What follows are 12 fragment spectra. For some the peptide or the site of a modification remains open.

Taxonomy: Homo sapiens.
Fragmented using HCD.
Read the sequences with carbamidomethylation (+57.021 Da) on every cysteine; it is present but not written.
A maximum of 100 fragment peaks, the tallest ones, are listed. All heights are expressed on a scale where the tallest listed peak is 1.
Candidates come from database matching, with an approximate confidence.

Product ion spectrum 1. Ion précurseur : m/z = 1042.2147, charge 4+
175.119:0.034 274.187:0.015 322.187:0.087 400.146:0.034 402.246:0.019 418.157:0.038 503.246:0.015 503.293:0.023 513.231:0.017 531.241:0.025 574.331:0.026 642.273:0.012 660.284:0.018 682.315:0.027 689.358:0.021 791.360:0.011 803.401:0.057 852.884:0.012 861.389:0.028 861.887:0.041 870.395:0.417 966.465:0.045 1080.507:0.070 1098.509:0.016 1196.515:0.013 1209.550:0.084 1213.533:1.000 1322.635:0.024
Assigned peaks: {"y1": 175.119, "y2": 274.187, "y3": 402.246, "y4": 503.293, "y5": 574.331, "y6": 689.358, "y7": 803.401, "y8": 966.465, "y9": 1080.507, "y10": 1209.550, "y11": 1322.635, "y14++": 791.360, "y16++": 870.395, "y16-H2O++": 861.389, "y16-NH3++": 861.887, "y20-NH3++": 1098.509}
Top candidate: (+42.01)-GSRDFPAVPYSGWDFNDGKCKTGSGDIENYNDATQVR
Confidence: very likely

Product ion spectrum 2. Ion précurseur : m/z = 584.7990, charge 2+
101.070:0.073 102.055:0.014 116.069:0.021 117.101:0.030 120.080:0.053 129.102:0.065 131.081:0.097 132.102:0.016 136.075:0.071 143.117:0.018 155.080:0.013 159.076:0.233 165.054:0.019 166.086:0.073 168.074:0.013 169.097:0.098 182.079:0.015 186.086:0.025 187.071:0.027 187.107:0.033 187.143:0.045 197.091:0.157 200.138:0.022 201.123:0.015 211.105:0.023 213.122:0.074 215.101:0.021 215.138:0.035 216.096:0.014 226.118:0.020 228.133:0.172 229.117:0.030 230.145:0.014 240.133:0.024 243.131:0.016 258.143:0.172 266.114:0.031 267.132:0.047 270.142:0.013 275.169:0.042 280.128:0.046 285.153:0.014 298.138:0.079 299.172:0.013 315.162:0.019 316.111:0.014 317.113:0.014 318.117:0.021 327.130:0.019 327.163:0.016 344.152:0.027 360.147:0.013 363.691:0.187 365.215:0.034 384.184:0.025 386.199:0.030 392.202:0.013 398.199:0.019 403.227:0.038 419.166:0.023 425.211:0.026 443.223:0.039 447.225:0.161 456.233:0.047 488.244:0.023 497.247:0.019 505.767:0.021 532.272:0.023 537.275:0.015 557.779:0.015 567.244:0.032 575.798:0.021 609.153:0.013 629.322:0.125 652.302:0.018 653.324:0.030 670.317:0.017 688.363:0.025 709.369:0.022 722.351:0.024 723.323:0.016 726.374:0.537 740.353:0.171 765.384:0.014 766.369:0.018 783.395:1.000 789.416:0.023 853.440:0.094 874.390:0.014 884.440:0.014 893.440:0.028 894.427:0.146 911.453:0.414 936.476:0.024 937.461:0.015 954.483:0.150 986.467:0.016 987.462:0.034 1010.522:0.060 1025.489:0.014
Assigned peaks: {"y1": 132.102, "y3": 403.227, "y4": 532.272, "y5": 629.322, "y5++": 315.162, "y6": 726.374, "y6++": 363.691, "y7": 783.395, "y7++": 392.202, "y8": 911.453, "y8++": 456.233, "y9": 1010.522, "y9++": 505.767, "b2": 159.076, "b3": 258.143, "b4": 386.199, "b5": 443.223, "b8": 766.369, "y2-H2O": 229.117, "y7-H2O": 765.384, "y8-H2O": 893.440, "y8-NH3": 894.427, "y8-H2O++": 447.225, "y9-NH3++": 497.247, "b3-H2O": 240.133, "b5-H2O": 425.211, "a2": 131.081, "precursor-H2O++": 575.798, "int(GP)": 155.080, "int(QG)": 186.086, "int(VQ-CO)": 200.138, "int(VQ)": 228.133, "int(VQG)": 285.153, "int(AVQ)": 299.172, "immonium Q": 101.070, "immonium E": 102.055}
Top candidate: SAVQGPPERDL
Confidence: near certain

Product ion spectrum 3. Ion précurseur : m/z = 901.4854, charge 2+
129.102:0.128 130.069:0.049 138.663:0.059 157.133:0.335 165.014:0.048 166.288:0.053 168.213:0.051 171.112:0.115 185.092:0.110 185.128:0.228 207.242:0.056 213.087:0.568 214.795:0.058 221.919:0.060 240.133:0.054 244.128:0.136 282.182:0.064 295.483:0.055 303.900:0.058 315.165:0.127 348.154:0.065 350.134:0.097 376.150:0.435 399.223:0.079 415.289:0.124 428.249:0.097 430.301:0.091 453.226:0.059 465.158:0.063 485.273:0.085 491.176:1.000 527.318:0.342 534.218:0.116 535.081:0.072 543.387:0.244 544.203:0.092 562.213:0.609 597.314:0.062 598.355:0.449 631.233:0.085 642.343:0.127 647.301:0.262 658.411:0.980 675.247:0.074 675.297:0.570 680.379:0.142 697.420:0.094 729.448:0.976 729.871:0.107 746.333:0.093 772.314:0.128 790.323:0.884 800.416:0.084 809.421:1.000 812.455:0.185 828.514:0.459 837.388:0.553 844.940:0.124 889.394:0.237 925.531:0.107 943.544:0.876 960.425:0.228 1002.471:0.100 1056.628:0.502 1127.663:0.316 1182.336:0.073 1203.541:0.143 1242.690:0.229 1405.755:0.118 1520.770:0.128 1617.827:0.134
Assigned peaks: {"y4": 415.289, "y5": 543.387, "y6": 658.411, "y7": 729.448, "y8": 828.514, "y9": 943.544, "y10": 1056.628, "y11": 1127.663, "y12": 1242.690, "y13": 1405.755, "y14": 1520.770, "y15": 1617.827, "y15++": 809.421, "y16++": 844.940, "b2": 185.128, "b3": 282.182, "b6": 675.297, "b7": 746.333, "y9-H2O": 925.531, "y15-H2O++": 800.416, "a2": 157.133, "a6": 647.301, "int(VA)": 171.112, "int(PD-CO)": 185.092, "int(PD)": 213.087, "int(N(+0.98)K)": 244.128, "int(AN(+0.98)K)": 315.165, "int(YDA)": 350.134, "int(PDY)": 376.150, "int(ALDV)": 399.223, "int(AN(+0.98)KI)": 428.249, "int(DYDA)": 465.158, "int(PDYD)": 491.176, "int(PDYDA)": 562.213}
Top candidate: LAPDYDALDVAN(+0.98)KIGII
Confidence: near certain
Source protein: Large ribosomal subunit protein uL23 (RPL23A, P62750); Residues: 140-156

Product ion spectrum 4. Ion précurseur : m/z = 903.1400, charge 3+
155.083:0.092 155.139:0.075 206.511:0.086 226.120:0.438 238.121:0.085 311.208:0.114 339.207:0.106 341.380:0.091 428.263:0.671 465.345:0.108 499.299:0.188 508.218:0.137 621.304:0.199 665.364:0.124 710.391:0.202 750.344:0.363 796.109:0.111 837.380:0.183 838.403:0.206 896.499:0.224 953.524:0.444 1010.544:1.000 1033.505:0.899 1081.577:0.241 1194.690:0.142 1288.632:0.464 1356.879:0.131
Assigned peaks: {"y4": 428.263, "y5": 499.299, "y9": 896.499, "y10": 953.524, "y11": 1010.544, "y12": 1081.577, "y16++": 710.391, "b4": 508.218, "b5": 621.304, "b6": 750.344, "b7": 837.380, "b9": 1033.505, "b12": 1288.632, "int(PG)": 155.083, "int(APG)": 226.120, "int(PGAL)": 339.207}
Top candidate: (+42.01)-AEQHLESPVPSAPGALAGGPTQAAPGVR
Confidence: very likely
Source protein: Bcl-2-binding component 3, isoforms 1/2 (BBC3, Q9BXH1); Residues: 100-127

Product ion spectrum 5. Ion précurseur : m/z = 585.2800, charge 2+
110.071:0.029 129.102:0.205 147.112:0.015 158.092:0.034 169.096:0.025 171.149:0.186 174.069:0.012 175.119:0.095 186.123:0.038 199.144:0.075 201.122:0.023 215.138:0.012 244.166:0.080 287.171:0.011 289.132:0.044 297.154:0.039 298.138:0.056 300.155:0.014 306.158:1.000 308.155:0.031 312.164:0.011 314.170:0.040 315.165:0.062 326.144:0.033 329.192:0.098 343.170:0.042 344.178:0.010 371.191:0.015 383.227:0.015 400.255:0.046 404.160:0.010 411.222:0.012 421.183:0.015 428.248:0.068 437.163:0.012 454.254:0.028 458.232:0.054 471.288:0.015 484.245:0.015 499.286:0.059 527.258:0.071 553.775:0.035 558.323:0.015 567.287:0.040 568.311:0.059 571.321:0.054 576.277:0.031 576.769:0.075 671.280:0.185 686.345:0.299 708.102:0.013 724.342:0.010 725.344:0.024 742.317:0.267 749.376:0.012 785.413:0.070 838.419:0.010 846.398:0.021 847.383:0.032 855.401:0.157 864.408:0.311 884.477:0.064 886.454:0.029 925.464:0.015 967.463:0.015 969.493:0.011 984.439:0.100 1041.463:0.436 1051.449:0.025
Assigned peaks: {"y1": 175.119, "y2": 306.158, "y3": 421.183, "y5": 671.280, "y6": 742.317, "y7": 855.401, "y8": 984.439, "y9": 1041.463, "b2": 186.123, "b3": 315.165, "b4": 428.248, "b5": 499.286, "b7": 749.376, "b8": 864.408, "y1-NH3": 158.092, "y2-NH3": 289.132, "y3-NH3": 404.160, "b2-NH3": 169.096, "b3-H2O": 297.154, "b3-NH3": 298.138, "b4-NH3": 411.222, "b6-H2O": 568.311, "b8-H2O": 846.398, "b8-NH3": 847.383, "a3": 287.171, "a4": 400.255, "a5": 471.288, "precursor-H2O++": 576.277, "precursor-NH3++": 576.769, "int(GEL)": 300.155, "int(ELA)": 314.170, "int(GELA)": 371.191, "int(ASYD)": 437.163}
Top candidate: KGELASYDMR
Confidence: very likely
Source protein: Isocitrate dehydrogenase [NAD] subunit beta, mitochondrial (IDH3B, O43837); Residues: 122-131

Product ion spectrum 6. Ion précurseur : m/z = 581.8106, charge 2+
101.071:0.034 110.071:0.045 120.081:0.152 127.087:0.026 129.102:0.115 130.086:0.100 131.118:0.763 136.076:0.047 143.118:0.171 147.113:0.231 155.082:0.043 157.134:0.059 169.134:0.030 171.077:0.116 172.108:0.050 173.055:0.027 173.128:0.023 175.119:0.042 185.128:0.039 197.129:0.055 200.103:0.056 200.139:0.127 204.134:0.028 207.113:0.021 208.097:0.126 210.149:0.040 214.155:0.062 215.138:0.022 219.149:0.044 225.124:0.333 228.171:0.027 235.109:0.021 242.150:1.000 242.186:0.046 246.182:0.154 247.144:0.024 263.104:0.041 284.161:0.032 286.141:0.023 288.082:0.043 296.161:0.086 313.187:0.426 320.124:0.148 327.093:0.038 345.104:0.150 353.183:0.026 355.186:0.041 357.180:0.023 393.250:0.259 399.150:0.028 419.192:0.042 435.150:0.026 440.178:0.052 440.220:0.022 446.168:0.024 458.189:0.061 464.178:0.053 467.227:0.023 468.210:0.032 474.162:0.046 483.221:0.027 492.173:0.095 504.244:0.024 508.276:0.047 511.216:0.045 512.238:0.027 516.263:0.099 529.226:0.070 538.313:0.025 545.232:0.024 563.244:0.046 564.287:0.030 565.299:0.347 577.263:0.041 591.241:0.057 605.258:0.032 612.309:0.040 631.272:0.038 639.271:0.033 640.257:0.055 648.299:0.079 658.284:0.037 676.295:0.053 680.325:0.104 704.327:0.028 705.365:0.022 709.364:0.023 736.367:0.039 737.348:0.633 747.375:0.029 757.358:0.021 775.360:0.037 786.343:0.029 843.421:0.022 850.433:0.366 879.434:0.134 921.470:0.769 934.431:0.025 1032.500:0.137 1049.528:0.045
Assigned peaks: {"y1": 147.113, "y2": 246.182, "y3": 393.250, "y4": 508.276, "y5": 565.299, "y6": 680.325, "y7": 737.348, "y8": 850.433, "y9": 921.470, "y10": 1049.528, "b2": 242.150, "b3": 313.187, "y1-H2O": 129.102, "y1-NH3": 130.086, "y2-H2O": 228.171, "y10-NH3": 1032.500, "y10-H2O++": 516.263, "b2-NH3": 225.124, "b3-NH3": 296.161, "a2": 214.155, "int(AL-CO)": 157.134, "int(QA-CO)": 172.108, "int(GD)": 173.055, "int(AL)": 185.128, "int(QA)": 200.103, "int(FV-CO)": 219.149, "int(DF-CO)": 235.109, "int(FV)": 247.144, "int(DF)": 263.104, "int(LGD)": 286.141, "int(DGD)": 288.082, "int(GDF)": 320.124, "int(GDGD)": 345.104, "int(ALGD)": 357.180, "int(GDFV)": 419.192, "int(DGDF)": 435.150, "immonium Q": 101.071, "immonium F": 120.081}
Top candidate: LQALGDGDFVK
Confidence: near certain
Source protein: Phosphoenolpyruvate carboxykinase [GTP], mitochondrial (PCK2, Q16822); Residues: 199-209

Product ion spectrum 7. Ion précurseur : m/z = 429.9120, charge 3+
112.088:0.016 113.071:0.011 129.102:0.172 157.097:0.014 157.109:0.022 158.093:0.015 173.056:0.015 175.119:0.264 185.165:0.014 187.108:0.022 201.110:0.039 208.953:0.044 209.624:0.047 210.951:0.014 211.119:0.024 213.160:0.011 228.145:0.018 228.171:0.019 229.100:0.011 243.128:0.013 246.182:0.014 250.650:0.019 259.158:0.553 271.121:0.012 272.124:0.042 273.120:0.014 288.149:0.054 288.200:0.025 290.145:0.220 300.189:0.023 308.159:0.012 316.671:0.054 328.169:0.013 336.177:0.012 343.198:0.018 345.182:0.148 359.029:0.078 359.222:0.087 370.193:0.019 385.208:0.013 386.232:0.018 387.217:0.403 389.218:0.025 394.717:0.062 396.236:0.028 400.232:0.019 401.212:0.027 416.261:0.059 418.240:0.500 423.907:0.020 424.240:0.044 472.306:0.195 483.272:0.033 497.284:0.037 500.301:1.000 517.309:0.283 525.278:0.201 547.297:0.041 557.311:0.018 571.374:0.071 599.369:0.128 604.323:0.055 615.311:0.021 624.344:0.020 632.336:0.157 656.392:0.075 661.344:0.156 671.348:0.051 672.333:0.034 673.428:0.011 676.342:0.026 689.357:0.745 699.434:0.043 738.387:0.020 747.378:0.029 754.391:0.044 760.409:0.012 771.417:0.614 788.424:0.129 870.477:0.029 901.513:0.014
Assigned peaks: {"y1": 175.119, "y2": 290.145, "y3": 418.240, "y3++": 209.624, "y4": 517.309, "y4++": 259.158, "y5": 632.336, "y5++": 316.671, "y6": 689.357, "y6++": 345.182, "y7": 788.424, "y7++": 394.717, "y8": 901.513, "b2": 288.149, "b3": 387.217, "b4": 500.301, "b5": 599.369, "b5++": 300.189, "b6": 656.392, "b7": 771.417, "b10++": 557.311, "y1-H2O": 157.109, "y1-NH3": 158.093, "y2-NH3": 273.120, "y3-H2O": 400.232, "y3-NH3": 401.212, "y3-NH3++": 201.110, "y5-NH3": 615.311, "y5-NH3++": 308.159, "y6-H2O": 671.348, "y6-NH3": 672.333, "y6-H2O++": 336.177, "b2-NH3": 271.121, "b3-NH3": 370.193, "b4-NH3": 483.272, "b7-NH3": 754.391, "a3": 359.222, "a4": 472.306, "a5": 571.374, "precursor-H2O+++": 423.907, "precursor-NH3+++": 424.240, "int(VG-CO)": 129.102, "int(VG)": 157.097, "int(GD)": 173.056, "int(VL-CO)": 185.165, "int(VL)": 213.160, "int(VK)": 228.171, "int(VGD)": 272.124, "int(DVK)": 343.198, "int(LVGD)": 385.208, "immonium R-NH3": 112.088}
Top candidate: RMVLVGDVKDR
Confidence: near certain

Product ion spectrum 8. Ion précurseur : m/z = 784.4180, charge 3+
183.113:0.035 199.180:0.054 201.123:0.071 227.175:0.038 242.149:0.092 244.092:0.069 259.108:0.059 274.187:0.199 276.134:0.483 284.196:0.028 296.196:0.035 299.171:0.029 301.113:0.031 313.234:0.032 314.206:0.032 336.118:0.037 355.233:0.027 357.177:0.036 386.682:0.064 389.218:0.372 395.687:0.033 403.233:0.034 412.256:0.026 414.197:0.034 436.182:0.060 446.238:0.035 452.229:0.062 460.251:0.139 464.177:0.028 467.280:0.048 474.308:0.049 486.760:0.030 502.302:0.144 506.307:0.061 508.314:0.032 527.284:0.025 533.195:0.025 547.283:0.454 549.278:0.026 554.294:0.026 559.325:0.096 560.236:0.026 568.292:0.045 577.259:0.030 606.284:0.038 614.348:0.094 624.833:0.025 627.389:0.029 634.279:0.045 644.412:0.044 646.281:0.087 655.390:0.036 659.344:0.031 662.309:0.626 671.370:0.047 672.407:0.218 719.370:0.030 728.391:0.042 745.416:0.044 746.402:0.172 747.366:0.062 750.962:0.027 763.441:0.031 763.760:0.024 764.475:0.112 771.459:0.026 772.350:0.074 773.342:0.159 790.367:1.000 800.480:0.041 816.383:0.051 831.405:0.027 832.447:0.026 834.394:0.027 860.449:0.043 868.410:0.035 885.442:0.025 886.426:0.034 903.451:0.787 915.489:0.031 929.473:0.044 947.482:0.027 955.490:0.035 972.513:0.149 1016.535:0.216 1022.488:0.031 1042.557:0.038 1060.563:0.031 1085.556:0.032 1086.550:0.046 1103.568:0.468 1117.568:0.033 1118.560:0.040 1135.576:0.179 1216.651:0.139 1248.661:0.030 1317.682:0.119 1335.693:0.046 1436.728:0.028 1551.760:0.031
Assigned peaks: {"y2": 274.187, "y3": 403.233, "y4": 460.251, "y5": 547.283, "y6": 662.309, "y7": 790.367, "y7++": 395.687, "y8": 903.451, "y8++": 452.229, "y9": 1016.535, "y10": 1103.568, "y11": 1216.651, "y13": 1436.728, "y14": 1551.760, "b2": 276.134, "b3": 389.218, "b4": 502.302, "b5": 559.325, "b6": 672.407, "b8": 915.489, "b9": 972.513, "b10": 1135.576, "b11": 1248.661, "b12": 1335.693, "y7-H2O": 772.350, "y7-NH3": 773.342, "y7-H2O++": 386.682, "y8-H2O": 885.442, "y8-NH3": 886.426, "y10-H2O": 1085.556, "y10-NH3": 1086.550, "y15-H2O++": 831.405, "b2-NH3": 259.108, "b9-NH3": 955.490, "b10-H2O": 1117.568, "b12-H2O": 1317.682, "a4": 474.308, "a6": 644.412, "int(LS-H2O)": 183.113, "int(LI-CO)": 199.180, "int(LS)": 201.123, "int(LI)": 227.175, "int(QL)": 242.149, "int(QD)": 244.092, "int(LIG)": 284.196, "int(LSL-H2O)": 296.196, "int(GIQ)": 299.171, "int(QDG)": 301.113, "int(LSL)": 314.206, "int(DGY)": 336.118, "int(QLI)": 355.233, "int(IQD)": 357.177, "int(QLIG)": 412.256, "int(GIQD)": 414.197, "int(QDGY)": 464.177}
Top candidate: FQLIGIQDGYLSLLQDSGEVR
Confidence: very likely
Source protein: Eukaryotic translation initiation factor 5A-1 (EIF5A, P63241); Residues: 89-109

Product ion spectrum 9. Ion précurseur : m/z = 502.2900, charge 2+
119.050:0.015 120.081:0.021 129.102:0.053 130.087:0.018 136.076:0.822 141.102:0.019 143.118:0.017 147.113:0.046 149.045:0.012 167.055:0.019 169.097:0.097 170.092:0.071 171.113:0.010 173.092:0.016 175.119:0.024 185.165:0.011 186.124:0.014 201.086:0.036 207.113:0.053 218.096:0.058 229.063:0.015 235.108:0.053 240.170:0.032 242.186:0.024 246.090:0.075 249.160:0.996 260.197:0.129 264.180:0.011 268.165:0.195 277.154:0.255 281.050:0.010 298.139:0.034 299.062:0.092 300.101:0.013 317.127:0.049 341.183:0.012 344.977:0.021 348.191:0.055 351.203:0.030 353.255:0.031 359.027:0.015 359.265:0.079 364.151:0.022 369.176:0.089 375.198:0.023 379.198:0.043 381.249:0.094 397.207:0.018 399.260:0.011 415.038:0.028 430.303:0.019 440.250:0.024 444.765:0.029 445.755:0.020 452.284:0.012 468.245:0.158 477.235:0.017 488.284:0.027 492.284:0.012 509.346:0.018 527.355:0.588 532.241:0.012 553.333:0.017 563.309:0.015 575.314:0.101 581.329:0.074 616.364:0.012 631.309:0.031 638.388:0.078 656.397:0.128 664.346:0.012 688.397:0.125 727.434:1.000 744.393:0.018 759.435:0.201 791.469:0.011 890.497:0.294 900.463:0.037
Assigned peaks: {"y1": 147.113, "y2": 260.197, "y3": 359.265, "y4": 430.303, "y5": 527.355, "y5++": 264.180, "y6": 656.397, "y7": 727.434, "y8": 890.497, "y8++": 445.755, "b2": 277.154, "b3": 348.191, "b4": 477.235, "b7": 744.393, "y1-H2O": 129.102, "y1-NH3": 130.087, "y2-H2O": 242.186, "y6-H2O": 638.388, "a2": 249.160, "int(PA-CO)": 141.102, "int(AV-CO)": 143.118, "int(PA)": 169.097, "int(AV)": 171.113, "int(AE-CO)": 173.092, "int(AE)": 201.086, "int(YA-CO)": 207.113, "int(YA)": 235.108, "int(PAV)": 268.165, "int(AEP)": 298.139, "int(YAE)": 364.151, "int(AEPA)": 369.176, "int(PAVL)": 381.249, "int(EPAV)": 397.207, "immonium Y": 136.076}
Top candidate: LYAEPAVLK
Confidence: very likely
Source protein: Ribose-phosphate pyrophosphokinase 1 (PRPS1, P60891); Residues: 145-153

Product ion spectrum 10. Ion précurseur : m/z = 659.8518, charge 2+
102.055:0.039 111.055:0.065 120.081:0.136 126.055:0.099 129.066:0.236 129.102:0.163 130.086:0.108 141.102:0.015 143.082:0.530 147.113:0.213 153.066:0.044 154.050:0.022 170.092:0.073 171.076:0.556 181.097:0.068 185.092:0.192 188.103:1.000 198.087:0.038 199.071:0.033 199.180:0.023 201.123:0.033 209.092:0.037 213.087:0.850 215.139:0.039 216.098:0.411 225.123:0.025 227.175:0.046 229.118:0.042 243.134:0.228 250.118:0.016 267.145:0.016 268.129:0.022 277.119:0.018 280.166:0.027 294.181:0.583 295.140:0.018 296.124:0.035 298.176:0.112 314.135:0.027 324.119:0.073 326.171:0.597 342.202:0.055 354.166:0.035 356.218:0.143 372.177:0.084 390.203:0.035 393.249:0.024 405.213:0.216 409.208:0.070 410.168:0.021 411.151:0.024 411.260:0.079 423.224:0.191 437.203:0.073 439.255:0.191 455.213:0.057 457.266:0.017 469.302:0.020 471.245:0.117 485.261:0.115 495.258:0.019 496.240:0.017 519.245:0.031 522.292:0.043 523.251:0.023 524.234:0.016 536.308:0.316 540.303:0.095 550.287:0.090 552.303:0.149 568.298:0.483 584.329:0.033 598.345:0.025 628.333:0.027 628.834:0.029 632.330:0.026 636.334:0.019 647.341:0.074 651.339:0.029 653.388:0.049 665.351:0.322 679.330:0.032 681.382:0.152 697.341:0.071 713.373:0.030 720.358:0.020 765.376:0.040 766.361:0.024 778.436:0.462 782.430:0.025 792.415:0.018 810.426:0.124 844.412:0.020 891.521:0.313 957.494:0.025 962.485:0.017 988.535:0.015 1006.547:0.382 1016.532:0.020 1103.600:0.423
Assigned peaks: {"y1": 147.113, "y2": 294.181, "y3": 423.224, "y4": 536.308, "y5": 665.351, "y6": 778.436, "y7": 891.521, "y8": 1006.547, "y9": 1103.600, "y9++": 552.303, "b2": 216.098, "y1-H2O": 129.102, "y1-NH3": 130.086, "y3-H2O": 405.213, "y5-H2O": 647.341, "y8-H2O": 988.535, "y8-NH3++": 495.258, "b2-H2O": 198.087, "b2-NH3": 199.071, "b3-H2O": 295.140, "b3-NH3": 296.124, "b4-H2O": 410.168, "b4-NH3": 411.151, "b5-H2O": 523.251, "b5-NH3": 524.234, "b6-H2O": 636.334, "b7-H2O": 765.376, "b7-NH3": 766.361, "a2": 188.103, "precursor-NH3++": 651.339, "int(PD-CO)": 185.092, "int(IL-CO)": 199.180, "int(DI-CO)": 201.123, "int(PD)": 213.087, "int(LE-CO)": 215.139, "int(LE-H2O)": 225.123, "int(IL)": 227.175, "int(DI)": 229.118, "int(LE)": 243.134, "int(EF)": 277.119, "int(TPD)": 314.135, "int(PDI)": 326.171, "int(DIL)": 342.202, "int(EIE-H2O)": 354.166, "int(ILE)": 356.218, "int(EIE)": 372.177, "int(IEF)": 390.203, "int(PDIL)": 439.255, "int(ILEI)": 469.302, "int(DILE)": 471.245, "int(LEIE)": 485.261, "int(EIEF)": 519.245, "int(PDILE)": 568.298, "int(PDILEI)": 681.382, "immonium E": 102.055, "immonium F": 120.081}
Top candidate: NTPDILEIEFK
Confidence: near certain
Source protein: Argininosuccinate synthase (ASS1, P00966); Residues: 218-228

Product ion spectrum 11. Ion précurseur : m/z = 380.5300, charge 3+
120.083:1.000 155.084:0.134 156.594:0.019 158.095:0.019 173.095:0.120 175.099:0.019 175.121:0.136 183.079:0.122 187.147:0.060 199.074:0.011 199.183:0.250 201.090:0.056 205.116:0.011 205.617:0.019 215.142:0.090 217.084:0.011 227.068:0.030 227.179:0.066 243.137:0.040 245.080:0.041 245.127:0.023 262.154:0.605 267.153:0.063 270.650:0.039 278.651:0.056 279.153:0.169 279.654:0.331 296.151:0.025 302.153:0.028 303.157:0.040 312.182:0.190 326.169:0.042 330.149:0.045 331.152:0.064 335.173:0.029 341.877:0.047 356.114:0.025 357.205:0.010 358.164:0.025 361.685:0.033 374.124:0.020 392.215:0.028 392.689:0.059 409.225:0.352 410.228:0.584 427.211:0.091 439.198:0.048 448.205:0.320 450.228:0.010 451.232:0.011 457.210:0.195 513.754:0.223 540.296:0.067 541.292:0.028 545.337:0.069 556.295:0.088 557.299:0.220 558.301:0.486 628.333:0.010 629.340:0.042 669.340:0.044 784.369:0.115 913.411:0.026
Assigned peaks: {"y1": 175.121, "y2": 312.182, "y2++": 156.594, "y3": 427.211, "y4": 540.296, "y4++": 270.650, "y5": 669.340, "y5++": 335.173, "y6": 784.369, "y6++": 392.689, "y7": 913.411, "y7++": 457.210, "y8++": 513.754, "b2": 227.179, "y1-NH3": 158.095, "y5-H2O++": 326.169, "y7-H2O++": 448.205, "a2": 199.183, "int(EDE-H2O)": 356.114, "int(LED)": 358.164, "int(EDE)": 374.124}
Top candidate: LLEDELDHR
Confidence: near certain
Source protein: Zinc finger C3HC-type protein 1 (ZC3HC1, Q86WB0); Residues: 220-228

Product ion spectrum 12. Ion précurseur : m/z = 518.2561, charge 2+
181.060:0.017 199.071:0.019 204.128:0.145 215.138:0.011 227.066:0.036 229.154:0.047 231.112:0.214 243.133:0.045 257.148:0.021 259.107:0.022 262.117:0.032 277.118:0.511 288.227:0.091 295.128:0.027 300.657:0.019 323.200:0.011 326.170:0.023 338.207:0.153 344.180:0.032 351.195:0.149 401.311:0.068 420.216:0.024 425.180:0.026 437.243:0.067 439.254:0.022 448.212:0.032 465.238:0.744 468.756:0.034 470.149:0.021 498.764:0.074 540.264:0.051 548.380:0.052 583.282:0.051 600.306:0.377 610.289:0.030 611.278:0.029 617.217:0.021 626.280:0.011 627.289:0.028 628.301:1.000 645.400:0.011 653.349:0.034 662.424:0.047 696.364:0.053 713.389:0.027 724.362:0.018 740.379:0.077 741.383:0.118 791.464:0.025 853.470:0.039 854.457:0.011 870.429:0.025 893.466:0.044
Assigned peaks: {"y4": 465.238, "y5": 628.301, "y6": 741.383, "y4-NH3": 448.212, "y5-NH3": 611.278, "y6-NH3": 724.362, "int(YNF)": 425.180}
Top candidate: MYIYNFGK
Confidence: likely